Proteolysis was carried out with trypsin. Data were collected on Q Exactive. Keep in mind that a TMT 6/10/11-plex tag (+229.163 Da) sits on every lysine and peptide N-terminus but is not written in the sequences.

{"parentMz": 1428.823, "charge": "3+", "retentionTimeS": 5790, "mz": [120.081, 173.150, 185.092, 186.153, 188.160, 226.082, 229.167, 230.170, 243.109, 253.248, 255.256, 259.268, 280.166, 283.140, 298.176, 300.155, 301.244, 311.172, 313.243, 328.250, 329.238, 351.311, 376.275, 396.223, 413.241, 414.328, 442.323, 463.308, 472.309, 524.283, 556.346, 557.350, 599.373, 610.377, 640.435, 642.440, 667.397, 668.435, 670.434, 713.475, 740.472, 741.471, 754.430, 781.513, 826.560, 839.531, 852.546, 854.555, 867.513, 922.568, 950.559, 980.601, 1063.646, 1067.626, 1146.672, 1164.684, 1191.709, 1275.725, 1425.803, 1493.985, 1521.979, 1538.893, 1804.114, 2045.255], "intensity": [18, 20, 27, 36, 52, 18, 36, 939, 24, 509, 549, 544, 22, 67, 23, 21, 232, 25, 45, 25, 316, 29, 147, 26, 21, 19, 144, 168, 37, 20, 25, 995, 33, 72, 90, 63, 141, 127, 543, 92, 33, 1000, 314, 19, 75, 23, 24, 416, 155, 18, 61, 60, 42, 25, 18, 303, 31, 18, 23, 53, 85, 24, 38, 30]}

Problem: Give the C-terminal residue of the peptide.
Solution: Lysine, i.e. K.

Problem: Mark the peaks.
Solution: {"imm. F": 120.081, "internal PS": 185.092, "tag ion": 230.170, "internal QN": 243.109, "internal PSL-H2O": 280.166, "internal PGQ": 283.140, "internal PSL": 298.176, "internal DLA": 300.155, "a1": 301.244, "internal PVN": 311.172, "b1": 329.238, "y1": 376.275, "internal PGQL": 396.223, "internal LDLA": 413.241, "a2": 414.328, "b2": 442.323, "y2": 463.308, "internal NK": 472.309, "internal PGQLQ": 524.283, "b3": 557.350, "y3": 610.377, "a4": 642.440, "y4": 667.397, "b4": 670.434, "a5": 713.475, "b5": 741.471, "y5": 754.430, "a6": 826.560, "b6": 854.555, "y6": 867.513, "y7": 980.601, "y8": 1067.626, "y9-H2O": 1146.672, "y9": 1164.684, "y10-NH3": 1275.725, "a10": 1493.985, "b10": 1521.979, "b13": 1804.114, "b15": 2045.255}

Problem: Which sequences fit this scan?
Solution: VLDLAIPVNKPGQLQSFLLSGTQNQPSLLSGFSK - 0.99

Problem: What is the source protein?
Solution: Cupin type-1 domain-containing protein (KIW84_033460, A0A9D5B356, Pisum sativum), residues 142 to 175; the same sequence is also encoded elsewhere (other genes: 5).

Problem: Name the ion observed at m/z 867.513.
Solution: Identity of m/z 867.513: y6 - the last 6 residues (LSGFSK), charge 1+.